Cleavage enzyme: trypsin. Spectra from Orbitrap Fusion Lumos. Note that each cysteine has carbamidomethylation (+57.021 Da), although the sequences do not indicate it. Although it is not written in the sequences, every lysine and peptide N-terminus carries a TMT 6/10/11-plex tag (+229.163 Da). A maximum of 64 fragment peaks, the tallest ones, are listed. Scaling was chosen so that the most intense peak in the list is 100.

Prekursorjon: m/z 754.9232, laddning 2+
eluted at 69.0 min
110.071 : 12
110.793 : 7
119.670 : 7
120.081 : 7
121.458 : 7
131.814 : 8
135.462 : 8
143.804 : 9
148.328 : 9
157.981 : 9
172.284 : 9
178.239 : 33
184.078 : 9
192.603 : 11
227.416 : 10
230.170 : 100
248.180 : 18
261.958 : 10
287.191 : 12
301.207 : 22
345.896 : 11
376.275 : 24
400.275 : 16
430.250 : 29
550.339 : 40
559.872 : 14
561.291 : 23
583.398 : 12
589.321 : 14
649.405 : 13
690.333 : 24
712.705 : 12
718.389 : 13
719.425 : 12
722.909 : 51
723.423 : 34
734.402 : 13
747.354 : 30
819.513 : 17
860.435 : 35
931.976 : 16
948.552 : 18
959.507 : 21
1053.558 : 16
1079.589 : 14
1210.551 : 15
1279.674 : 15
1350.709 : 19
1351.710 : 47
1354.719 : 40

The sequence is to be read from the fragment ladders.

The precursor at m/z 754.9232, charge 2+, has a neutral mass of 1507.832 Da.

The y series goes from the C-terminus, and its starting value is water plus a proton (19.018):
y1 376.275: +357.257 = K(+229.16)
y3 550.339: +174.064 = maybe S + S
y4 649.405: +99.066 = V
y6 819.513: +170.108 = perhaps A + V, or G + L/I (order unknown)
y7 948.552: +129.039 = E
y8 1079.589: +131.037 = M
MH+ minus the last y ion: 429.25 = perhaps A + E, after taking off the terminal +229.16 (order unknown)

Reading from the N-terminal end, the b series starts at a proton (1.007):
b1 301.207: +300.200 = A with the terminal +229.16
b2 430.250: +129.043 = E
b3 561.291: +131.041 = M
b4 690.333: +129.042 = E
b5 747.354: +57.021 = G
b6 860.435: +113.081 = L/I
b7 959.507: +99.072 = V
Taking water and the last b ion from MH+ leaves 531.32 = an unread stretch

Putting the steps together: AEMEGLV[174.064 Da]K. This is not a full sequence. Read L as L or I.

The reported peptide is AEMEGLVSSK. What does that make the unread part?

- SS: calculated 174.064, observed 174.064
Its calculated mass is 1507.832 Da, and the precursor gives 1507.832.

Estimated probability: 99%
Fragment matches: 230.170 = whole tag | 550.339 = y3 | 860.435 = b6 | 747.354 = b5 | 430.250 = b2 | 376.275 = y1 | 690.333 = b4 | 561.291 = b3 | 301.207 = b1 | 959.507 = b7 | 948.552 = y7 | 819.513 = y6 | 1079.589 = y8 | 649.405 = y4